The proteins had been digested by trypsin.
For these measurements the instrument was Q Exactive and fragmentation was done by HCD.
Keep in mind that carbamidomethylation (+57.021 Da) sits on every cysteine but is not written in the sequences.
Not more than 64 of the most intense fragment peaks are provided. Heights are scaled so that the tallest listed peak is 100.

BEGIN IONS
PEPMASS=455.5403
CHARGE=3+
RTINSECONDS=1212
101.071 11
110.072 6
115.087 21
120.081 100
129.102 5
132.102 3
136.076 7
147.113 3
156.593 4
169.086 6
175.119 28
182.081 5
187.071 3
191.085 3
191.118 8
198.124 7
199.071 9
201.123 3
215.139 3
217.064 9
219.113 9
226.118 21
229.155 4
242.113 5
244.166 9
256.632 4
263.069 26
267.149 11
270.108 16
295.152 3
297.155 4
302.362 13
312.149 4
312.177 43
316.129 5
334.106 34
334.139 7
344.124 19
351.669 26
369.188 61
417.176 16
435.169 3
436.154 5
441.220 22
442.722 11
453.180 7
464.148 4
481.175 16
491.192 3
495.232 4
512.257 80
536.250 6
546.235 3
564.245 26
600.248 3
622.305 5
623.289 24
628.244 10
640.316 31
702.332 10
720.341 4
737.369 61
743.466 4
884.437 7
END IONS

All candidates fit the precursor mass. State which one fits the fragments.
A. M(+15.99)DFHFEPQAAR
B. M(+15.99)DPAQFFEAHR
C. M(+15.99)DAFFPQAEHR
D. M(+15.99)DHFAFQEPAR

M(+15.99)DAFFPQAEHR (C). b and y ions matched in the spectrum: 2 for A, 6 for B, 15 for C and 2 for D.

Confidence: 99%
Identified fragments: [(175.119, "y1 +R"), (312.177, "y2 +H"), (156.593, "y2(2+)"), (441.220, "y3 +E"), (512.257, "y4 +A"), (256.632, "y4(2+)"), (640.316, "y5 +Q"), (737.369, "y6 +P"), (369.188, "y6(2+)"), (884.437, "y7 +F"), (442.722, "y7(2+)"), (263.069, "b2 +M(+15.99)D"), (334.106, "b3 +A"), (481.175, "b4 +F"), (628.244, "b5 +F"), (295.152, "y2-NH3"), (495.232, "y4-NH3"), (622.305, "y5-H2O"), (623.289, "y5-NH3"), (312.149, "y5-NH3(2+)"), (720.341, "y6-NH3"), (199.071, "b2-CH4SO"), (270.108, "b3-CH4SO"), (417.176, "b4-CH4SO"), (564.245, "b5-CH4SO"), (453.180, "a4"), (600.248, "a5"), (187.071, "int. DA"), (191.118, "int. AF-CO"), (198.124, "int. PQ-CO"), (219.113, "int. AF"), (226.118, "int. PQ"), (297.155, "int. PQA"), (334.139, "int. DAF"), (101.071, "imm. Q"), (110.072, "imm. H"), (120.081, "imm. F")]